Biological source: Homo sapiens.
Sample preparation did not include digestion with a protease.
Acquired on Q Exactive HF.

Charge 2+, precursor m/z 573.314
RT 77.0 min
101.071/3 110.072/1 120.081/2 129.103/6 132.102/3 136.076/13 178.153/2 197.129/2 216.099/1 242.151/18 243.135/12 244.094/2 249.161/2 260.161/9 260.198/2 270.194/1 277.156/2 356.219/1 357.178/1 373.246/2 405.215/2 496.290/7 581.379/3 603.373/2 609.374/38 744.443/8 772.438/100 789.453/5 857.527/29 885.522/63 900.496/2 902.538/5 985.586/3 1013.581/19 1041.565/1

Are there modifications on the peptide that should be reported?
No modifications to list.

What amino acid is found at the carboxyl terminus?
The residue is leucine or isoleucine (L/I).

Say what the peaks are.
132.102 y1, 260.198 y2, 603.373 y5, 789.453 y6, 902.538 y7, 244.094 b2, 357.178 b3, 216.099 a2, 243.135 internal EL

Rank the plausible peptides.
NELWTEIKL (confidence 0.98)